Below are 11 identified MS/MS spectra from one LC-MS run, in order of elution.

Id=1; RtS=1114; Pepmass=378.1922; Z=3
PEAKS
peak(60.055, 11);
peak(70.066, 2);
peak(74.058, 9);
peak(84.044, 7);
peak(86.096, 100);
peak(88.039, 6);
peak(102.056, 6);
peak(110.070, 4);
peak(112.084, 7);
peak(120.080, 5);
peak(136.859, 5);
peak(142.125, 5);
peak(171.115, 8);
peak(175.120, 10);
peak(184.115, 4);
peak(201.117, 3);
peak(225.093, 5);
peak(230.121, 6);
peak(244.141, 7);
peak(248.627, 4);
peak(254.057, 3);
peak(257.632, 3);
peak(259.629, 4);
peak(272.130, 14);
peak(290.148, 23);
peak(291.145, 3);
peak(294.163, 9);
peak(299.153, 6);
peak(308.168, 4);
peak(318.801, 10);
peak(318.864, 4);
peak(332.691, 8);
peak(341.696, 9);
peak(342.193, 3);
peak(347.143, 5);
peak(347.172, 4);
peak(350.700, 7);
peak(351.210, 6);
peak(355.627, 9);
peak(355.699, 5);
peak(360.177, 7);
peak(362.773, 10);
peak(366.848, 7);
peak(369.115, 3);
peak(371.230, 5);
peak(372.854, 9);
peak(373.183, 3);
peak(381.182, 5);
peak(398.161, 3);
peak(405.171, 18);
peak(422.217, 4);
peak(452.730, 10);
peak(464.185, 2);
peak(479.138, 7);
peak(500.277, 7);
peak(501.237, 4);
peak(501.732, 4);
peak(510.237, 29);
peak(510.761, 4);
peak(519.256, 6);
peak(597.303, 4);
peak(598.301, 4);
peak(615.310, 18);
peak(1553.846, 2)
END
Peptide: LDRETIDDR
Est. probability: 99%
Protein: FAD-dependent oxidoreductase (fixC, I3R5W1) | Protein positions: 214-222
Assignments: 84.044: E-H2O immonium | 86.096: L/I immonium | 88.039: D immonium | 102.056: E immonium | 175.120: y_1 | 248.627: b_4-H2O 2+ | 257.632: b_4 2+ | 259.629: y_4 2+ | 290.148: y_2 | 299.153: b_5-H2O 2+ | 355.699: b_6-H2O 2+ | 405.171: y_3 | 422.217: b_7 2+ | 452.730: y_7 2+ | 501.237: y_4-NH3 | 501.732: y_8-NH3 2+ | 510.237: y_8 2+ | 597.303: b_5-H2O | 615.310: b_5

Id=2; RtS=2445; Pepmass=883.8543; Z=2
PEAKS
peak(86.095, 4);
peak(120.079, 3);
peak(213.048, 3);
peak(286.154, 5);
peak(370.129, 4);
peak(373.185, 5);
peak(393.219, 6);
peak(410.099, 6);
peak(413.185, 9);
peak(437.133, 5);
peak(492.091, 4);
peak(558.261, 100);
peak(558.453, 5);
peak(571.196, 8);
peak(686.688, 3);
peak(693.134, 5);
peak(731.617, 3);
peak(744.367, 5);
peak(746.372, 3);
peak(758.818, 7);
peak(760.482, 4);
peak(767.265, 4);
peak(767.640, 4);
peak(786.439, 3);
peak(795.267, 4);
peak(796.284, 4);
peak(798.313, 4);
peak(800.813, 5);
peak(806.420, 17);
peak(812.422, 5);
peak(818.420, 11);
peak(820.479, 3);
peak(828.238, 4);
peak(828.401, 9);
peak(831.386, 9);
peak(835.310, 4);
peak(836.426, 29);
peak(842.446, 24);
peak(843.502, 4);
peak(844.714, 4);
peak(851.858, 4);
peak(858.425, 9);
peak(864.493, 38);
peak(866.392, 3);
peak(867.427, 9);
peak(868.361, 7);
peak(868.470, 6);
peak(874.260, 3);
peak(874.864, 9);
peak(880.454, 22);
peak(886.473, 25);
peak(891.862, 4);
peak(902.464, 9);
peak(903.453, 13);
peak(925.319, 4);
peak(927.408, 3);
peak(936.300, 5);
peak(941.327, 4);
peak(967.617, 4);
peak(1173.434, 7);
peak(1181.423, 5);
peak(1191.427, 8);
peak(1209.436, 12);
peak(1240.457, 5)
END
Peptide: SYFEM(ox)M(ox)DSSVPGDNR
Est. probability: 90%
Protein: PHA granule-associated protein PhaP (phaP, I3R9Z2) | Protein positions: 64-78
Assignments: 120.079: F immonium | 437.133: internal M(ox)DSS | 558.261: y_5 | 744.367: y_7 | 758.818: y_13 2+ | 831.386: y_8 | 874.864: parent-H2O 2+ | 936.300: b_7 | 1191.427: b_10-H2O | 1209.436: b_10

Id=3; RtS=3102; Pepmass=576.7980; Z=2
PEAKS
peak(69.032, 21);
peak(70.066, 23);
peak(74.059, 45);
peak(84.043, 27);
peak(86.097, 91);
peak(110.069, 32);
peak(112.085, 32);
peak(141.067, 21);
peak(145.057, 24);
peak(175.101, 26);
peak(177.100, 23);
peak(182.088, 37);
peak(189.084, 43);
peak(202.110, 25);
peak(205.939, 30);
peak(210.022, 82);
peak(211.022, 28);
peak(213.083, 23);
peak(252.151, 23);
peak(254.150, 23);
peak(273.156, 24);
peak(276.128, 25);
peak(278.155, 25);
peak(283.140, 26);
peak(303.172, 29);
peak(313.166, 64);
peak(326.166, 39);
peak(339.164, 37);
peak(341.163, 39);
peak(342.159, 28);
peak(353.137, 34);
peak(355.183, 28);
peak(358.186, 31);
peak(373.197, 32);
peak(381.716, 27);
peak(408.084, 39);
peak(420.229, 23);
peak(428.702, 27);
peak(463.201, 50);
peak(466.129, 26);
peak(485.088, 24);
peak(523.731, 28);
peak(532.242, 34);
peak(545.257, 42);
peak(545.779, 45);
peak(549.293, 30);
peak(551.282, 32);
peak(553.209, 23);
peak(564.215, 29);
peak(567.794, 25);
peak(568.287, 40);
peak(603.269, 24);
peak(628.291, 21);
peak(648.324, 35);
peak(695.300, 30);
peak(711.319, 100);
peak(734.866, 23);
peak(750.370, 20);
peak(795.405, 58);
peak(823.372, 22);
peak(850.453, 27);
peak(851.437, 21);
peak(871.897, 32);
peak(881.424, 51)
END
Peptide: LGTGLFTC(cam)QR
Est. probability: 90%
Protein: LLM class flavin-dependent oxidoreductase (HFX_6363, I3RB74) | Protein positions: 3-12
Assignments: 74.059: T immonium | 84.043: Q-NH3 immonium | 86.097: L/I immonium | 254.150: b_3-H2O | 303.172: y_2 | 463.201: y_3 | 567.794: parent-H2O 2+ | 568.287: parent-NH3 2+ | 711.319: y_5 | 881.424: y_7

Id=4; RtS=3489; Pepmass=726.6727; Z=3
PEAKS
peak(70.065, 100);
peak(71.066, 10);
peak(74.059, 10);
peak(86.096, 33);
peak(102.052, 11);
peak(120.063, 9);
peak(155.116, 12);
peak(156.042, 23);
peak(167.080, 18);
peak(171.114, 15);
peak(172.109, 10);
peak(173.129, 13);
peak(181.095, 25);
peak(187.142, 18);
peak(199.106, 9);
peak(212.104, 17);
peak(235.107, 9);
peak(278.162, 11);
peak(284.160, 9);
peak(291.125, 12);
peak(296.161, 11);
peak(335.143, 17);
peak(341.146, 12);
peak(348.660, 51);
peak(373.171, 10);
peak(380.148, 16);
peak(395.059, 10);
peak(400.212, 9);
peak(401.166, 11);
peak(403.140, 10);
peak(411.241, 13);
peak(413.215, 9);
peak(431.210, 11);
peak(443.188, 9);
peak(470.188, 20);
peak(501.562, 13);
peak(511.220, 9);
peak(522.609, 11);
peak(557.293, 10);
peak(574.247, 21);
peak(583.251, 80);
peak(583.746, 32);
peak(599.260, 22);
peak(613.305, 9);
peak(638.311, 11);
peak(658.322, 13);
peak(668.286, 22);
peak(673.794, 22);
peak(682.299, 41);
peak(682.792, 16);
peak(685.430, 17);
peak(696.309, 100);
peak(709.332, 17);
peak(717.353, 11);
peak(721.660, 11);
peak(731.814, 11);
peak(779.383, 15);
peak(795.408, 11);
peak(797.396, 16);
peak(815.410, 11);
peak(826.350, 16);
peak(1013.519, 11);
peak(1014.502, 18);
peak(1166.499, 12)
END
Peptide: LSTIEGDVPTPNEEPTYC(cam)R
Est. probability: 90%
Protein: Nickel import system ATP-binding protein NikD (oppD2, I3R0P3) | Protein positions: 275-293
Assignments: 70.065: P immonium | 74.059: T immonium | 86.096: L/I immonium | 171.114: internal PT-CO | 173.129: a_2 | 181.095: internal PT-H2O | 199.106: internal PT | 212.104: internal PN | 284.160: b_3-H2O | 291.125: y_4-H2O 2+ | 296.161: internal PTP | 335.143: y_2 | 341.146: internal PNE | 348.660: y_5 2+ | 401.166: internal EGDV | 431.210: internal STIE | 470.188: internal PNEE | 574.247: y_9-H2O 2+ | 583.251: y_9 2+ | 599.260: y_4 | 668.286: internal PTPNEE | 673.794: y_11-NH3 2+ | 682.299: y_11 2+ | 696.309: y_5 | 797.396: b_8-H2O | 815.410: b_8 | 1013.519: b_10

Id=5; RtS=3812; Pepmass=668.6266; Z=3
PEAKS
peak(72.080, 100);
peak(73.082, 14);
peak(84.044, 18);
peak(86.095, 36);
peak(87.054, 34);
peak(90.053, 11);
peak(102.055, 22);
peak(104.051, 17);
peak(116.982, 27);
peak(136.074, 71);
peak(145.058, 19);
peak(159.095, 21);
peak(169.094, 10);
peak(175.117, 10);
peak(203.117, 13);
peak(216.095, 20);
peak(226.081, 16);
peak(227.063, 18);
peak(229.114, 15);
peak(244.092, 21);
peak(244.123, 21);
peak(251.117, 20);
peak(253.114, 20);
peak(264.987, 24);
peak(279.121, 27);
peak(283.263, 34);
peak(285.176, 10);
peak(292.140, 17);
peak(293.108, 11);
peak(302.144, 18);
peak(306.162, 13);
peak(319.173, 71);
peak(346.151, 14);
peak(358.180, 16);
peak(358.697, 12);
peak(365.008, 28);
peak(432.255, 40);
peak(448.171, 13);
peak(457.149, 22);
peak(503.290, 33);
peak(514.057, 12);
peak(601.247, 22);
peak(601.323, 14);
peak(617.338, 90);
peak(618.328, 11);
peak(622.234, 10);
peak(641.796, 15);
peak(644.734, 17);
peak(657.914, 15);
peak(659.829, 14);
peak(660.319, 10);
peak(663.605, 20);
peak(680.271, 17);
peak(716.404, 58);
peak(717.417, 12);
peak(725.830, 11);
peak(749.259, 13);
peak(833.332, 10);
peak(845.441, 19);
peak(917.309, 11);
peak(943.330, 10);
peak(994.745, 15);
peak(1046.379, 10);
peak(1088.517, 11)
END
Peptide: FMEESEYENEVNALGSR
Est. probability: 99%
Protein: A-type ATP synthase subunit C (atpC, I3R1C9) | Protein positions: 43-59
Assignments: 72.080: V immonium | 73.082: V immonium iso1 | 84.044: E-H2O immonium | 86.095: L/I immonium | 87.054: N immonium | 102.055: E immonium | 104.051: M immonium | 136.074: Y immonium | 175.117: y_1 | 216.095: internal EN-CO | 226.081: internal EN-H2O | 244.092: internal EN | 251.117: a_2 | 279.121: b_2 | 302.144: y_3-NH3 | 319.173: y_3 | 432.255: y_4 | 503.290: y_5 | 617.338: y_6 | 716.404: y_7 | 725.830: y_13-NH3 2+ | 845.441: y_8 | 1088.517: y_10

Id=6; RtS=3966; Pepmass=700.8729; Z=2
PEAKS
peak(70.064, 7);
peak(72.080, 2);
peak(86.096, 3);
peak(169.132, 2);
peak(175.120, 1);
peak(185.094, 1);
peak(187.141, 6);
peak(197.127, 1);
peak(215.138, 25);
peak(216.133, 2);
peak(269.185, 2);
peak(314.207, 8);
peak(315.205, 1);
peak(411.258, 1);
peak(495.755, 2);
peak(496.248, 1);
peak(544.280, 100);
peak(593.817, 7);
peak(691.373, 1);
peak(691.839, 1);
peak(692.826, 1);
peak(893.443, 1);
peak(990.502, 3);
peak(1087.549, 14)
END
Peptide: TLVPPSDFQQLR
Est. probability: 90%
Protein: DUF2267 domain-containing protein (HFX_1777, I3R5H2) | Protein positions: 101-112
Assignments: 70.064: P immonium | 72.080: V immonium | 86.096: L/I immonium | 175.120: y_1 | 185.094: internal PS | 187.141: a_2 | 197.127: b_2-H2O | 215.138: b_2 | 314.207: b_3 | 411.258: b_4 | 495.755: y_8 2+ | 544.280: y_9 2+ | 593.817: y_10 2+ | 893.443: y_7 | 990.502: y_8 | 1087.549: y_9

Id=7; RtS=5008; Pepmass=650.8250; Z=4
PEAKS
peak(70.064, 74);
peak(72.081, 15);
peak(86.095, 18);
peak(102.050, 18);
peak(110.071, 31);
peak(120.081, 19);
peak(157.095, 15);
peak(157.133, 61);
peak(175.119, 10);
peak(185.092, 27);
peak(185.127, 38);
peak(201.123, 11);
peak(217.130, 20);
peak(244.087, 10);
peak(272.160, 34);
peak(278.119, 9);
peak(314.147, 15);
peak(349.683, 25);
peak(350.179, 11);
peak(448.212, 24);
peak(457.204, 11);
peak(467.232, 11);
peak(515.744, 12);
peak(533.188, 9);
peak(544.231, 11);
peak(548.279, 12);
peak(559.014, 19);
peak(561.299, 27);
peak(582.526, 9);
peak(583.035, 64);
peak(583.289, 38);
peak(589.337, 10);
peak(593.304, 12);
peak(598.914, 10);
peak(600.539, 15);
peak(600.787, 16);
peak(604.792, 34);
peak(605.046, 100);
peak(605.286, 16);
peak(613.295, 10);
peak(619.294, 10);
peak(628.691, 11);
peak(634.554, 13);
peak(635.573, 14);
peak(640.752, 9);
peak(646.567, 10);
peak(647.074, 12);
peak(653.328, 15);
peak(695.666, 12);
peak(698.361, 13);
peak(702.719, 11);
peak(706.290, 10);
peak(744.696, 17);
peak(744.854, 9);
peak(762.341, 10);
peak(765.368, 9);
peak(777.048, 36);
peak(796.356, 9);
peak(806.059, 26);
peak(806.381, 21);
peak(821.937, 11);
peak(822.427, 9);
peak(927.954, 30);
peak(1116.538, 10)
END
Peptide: ALSPFETPDFDRQDALVHLASDR
Est. probability: 90%
Protein: Tat pathway signal protein (HFX_1249, I3R402) | Protein positions: 139-161
Assignments: 70.064: P immonium | 72.081: V immonium | 86.095: L/I immonium | 110.071: H immonium | 120.081: F immonium | 157.133: a_2 | 175.119: y_1 | 185.092: internal SP | 185.127: b_2 | 201.123: internal LS | 272.160: b_3 | 349.683: y_6 2+ | 448.212: y_4 | 548.279: y_14 3+ | 561.299: y_5 | 583.035: y_20 4+ | 583.289: y_20 4+ iso1 | 604.792: y_21 4+ | 646.567: parent-NH3 4+ | 695.666: y_18 3+ | 698.361: y_6 | 744.696: y_19 3+ | 777.048: y_20 3+ | 806.059: y_21 3+ | 927.954: y_16 2+ | 1116.538: y_19 2+

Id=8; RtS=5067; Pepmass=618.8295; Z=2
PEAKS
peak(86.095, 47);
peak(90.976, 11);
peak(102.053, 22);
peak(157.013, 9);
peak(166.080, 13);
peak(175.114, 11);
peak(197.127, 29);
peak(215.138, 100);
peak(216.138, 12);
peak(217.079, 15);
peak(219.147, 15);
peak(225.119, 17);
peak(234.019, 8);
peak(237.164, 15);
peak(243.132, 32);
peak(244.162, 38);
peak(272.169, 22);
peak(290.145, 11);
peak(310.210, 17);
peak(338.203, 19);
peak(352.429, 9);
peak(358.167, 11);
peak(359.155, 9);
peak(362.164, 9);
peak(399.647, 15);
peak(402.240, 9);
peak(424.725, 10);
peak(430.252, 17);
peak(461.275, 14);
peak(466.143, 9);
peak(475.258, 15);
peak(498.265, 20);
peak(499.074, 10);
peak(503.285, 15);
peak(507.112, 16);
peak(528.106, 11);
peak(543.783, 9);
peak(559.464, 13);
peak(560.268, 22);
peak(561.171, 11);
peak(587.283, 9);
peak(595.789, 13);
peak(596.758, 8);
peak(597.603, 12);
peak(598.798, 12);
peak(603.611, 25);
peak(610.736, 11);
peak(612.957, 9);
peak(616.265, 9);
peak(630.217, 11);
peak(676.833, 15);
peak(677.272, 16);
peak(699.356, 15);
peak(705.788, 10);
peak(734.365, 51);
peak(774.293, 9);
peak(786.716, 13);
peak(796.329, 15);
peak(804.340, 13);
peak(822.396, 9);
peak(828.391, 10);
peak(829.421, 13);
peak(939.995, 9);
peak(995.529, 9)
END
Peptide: EILFVDEFPK
Est. probability: 85%
Alternative assignments: something unlisted (prob. 15%)
Protein: acetate--CoA ligase (acs, I3R539) | Protein positions: 616-625
Assignments: 86.095: L/I immonium | 215.138: a_2 | 225.119: b_2-H2O | 243.132: b_2 | 244.162: y_2 | 338.203: b_3-H2O | 475.258: internal LFVD | 503.285: b_4 | 734.365: y_6

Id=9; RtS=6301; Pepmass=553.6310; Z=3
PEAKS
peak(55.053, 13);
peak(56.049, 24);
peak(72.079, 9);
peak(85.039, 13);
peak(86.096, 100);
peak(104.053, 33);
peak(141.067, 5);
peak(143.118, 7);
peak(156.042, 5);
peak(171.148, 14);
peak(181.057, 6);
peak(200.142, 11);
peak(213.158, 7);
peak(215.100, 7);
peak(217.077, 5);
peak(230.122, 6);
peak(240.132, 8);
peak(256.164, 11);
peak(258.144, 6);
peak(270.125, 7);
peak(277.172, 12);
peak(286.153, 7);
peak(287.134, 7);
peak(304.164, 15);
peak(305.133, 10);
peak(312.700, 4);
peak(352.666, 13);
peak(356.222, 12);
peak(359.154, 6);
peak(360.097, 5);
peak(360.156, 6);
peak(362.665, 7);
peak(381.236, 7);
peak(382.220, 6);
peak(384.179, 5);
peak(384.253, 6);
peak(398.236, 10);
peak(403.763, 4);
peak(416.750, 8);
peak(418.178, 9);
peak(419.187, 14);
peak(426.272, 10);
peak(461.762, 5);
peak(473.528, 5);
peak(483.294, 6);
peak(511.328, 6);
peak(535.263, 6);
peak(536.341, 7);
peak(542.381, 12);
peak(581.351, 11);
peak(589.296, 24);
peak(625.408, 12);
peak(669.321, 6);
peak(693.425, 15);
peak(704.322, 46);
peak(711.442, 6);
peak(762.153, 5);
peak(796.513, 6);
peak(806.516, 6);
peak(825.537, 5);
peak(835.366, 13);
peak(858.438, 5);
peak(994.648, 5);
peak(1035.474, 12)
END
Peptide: VVAQLLSLMDGLDER
Est. probability: 99%
Protein: AAA family ATPase (spoVK, I3R831) | Protein positions: 310-324
Assignments: 72.079: V immonium | 86.096: L/I immonium | 104.053: M immonium | 171.148: a_2 | 286.153: y_2-H2O | 287.134: y_2-NH3 | 304.164: y_2 | 352.666: y_6 2+ | 398.236: b_4 | 418.178: y_7 2+ | 419.187: y_3 | 426.272: internal AQLL | 511.328: b_5 | 589.296: y_5 | 693.425: b_7-H2O | 704.322: y_6 | 711.442: b_7 | 806.516: b_8-H2O | 835.366: y_7 | 1035.474: y_9

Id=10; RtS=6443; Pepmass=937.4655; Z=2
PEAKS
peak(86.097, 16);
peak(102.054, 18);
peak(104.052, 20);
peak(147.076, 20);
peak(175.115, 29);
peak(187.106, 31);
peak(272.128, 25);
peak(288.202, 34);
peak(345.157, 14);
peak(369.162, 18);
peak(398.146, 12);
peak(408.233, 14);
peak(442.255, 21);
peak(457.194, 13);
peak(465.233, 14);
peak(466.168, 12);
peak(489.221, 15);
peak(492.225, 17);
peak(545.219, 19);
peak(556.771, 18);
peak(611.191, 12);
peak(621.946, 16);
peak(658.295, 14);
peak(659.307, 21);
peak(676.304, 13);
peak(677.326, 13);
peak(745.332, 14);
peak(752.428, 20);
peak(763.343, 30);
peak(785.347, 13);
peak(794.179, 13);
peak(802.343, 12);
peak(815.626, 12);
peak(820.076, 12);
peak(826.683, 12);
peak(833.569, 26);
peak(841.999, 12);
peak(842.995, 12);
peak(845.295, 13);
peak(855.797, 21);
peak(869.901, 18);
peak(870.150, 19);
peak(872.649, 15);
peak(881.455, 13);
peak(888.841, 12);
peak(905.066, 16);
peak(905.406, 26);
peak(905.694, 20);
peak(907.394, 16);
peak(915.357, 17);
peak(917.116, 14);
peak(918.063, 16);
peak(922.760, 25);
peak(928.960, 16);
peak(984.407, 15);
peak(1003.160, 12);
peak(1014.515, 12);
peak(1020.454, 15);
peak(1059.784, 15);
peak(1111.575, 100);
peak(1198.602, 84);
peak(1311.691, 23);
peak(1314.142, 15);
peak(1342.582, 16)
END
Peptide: VGMGSMLSPFDSYLTLR
Est. probability: 90%
Protein: Cystathionine gamma-synthase (metB2, I3R8P3) | Protein positions: 245-261
Assignments: 86.097: L/I immonium | 104.052: M immonium | 175.115: y_1 | 288.202: y_2 | 345.157: b_4 | 465.233: internal SYLT | 545.219: b_6-H2O | 658.295: b_7-H2O | 676.304: b_7 | 745.332: b_8-H2O | 752.428: y_6 | 763.343: b_8 | 928.960: parent-NH3 2+ | 1014.515: y_8 | 1111.575: y_9 | 1198.602: y_10 | 1311.691: y_11

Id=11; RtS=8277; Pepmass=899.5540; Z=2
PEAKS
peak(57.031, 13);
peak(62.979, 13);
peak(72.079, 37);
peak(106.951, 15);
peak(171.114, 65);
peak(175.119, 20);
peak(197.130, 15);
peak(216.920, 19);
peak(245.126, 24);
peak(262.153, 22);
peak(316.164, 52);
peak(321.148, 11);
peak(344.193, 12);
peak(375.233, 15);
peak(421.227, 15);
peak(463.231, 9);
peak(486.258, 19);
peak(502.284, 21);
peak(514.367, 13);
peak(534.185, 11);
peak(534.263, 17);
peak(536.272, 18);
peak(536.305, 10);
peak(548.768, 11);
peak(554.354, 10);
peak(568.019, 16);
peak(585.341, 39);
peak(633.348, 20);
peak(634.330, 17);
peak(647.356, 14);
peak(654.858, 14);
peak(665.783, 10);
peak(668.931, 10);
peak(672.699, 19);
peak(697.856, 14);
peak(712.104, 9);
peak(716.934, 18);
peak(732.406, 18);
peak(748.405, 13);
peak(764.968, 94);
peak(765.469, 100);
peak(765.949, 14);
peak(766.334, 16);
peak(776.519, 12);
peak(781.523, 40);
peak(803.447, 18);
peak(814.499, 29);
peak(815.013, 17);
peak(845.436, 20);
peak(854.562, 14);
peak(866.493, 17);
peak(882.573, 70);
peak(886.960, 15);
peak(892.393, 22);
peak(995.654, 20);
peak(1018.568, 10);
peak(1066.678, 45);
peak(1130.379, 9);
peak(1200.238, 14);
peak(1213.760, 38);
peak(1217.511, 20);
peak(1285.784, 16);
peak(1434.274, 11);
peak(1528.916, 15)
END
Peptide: AVVPFAFALTPGILLLR
Est. probability: 99%
Protein: C4-dicarboxylate ABC transporter permease (HFX_2976, I3R8T0) | Protein positions: 796-812
Assignments: 72.079: V immonium | 171.114: b_2 | 175.119: y_1 | 316.164: internal PFA | 344.193: internal VPF | 463.231: internal PFAF | 514.367: y_4 | 585.341: b_6 | 647.356: internal PFAFAL | 732.406: b_7 | 764.968: y_14 2+ | 765.469: y_14 2+ iso1 | 781.523: y_7 | 803.447: b_8 | 814.499: y_15 2+ | 882.573: y_8 | 995.654: y_9 | 1066.678: y_10 | 1213.760: y_11 | 1528.916: y_14

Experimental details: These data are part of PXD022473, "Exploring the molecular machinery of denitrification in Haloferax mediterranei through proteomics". The sample derives from Haloferax mediterranei ATCC 33500. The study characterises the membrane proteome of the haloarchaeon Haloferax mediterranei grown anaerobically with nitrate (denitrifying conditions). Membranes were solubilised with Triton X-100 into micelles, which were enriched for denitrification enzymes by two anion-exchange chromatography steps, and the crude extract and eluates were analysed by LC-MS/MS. Sample details: strain: R-4 (ATCC 33500); material: membrane fraction (detergent micelles); genotype: wild type; treatment: anaerobic with 50 mM nitrate (denitrifying); time: 6 days anaerobic incubation; medium: 20% salt water with 0.5% yeast extract; extract: Triton X-100 solubilised membrane proteins; method: reversed-phase peptide LC, positive ESI QTOF, Auto MS/MS. Digest: trypsin. Peptides were fragmented with CID.